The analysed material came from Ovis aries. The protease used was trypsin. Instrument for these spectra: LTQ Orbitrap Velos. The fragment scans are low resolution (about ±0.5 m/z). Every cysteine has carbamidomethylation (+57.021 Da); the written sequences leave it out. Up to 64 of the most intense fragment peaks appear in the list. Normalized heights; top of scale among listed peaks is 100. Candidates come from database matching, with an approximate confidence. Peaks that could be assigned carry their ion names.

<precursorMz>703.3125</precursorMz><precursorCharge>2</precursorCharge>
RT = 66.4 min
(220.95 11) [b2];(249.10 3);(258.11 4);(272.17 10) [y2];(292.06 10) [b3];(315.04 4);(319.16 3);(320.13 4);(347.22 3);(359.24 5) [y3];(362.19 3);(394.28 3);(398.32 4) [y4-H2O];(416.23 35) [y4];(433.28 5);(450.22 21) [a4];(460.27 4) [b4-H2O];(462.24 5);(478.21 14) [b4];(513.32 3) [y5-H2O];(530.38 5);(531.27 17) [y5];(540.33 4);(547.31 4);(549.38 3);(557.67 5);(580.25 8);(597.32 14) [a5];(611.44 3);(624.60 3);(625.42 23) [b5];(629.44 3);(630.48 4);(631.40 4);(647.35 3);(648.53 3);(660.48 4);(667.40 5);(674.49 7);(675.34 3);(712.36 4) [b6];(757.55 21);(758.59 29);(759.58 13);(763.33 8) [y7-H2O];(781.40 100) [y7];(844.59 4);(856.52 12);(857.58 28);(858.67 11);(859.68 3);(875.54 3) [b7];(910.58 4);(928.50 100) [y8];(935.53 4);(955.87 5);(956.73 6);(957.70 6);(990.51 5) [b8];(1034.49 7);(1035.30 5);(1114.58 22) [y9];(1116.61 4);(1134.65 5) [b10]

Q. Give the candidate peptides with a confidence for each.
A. YGAWFSYDGSPR (0.99)

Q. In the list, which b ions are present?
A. b2, b3, b4, b5, b6, b7, b8 and b10.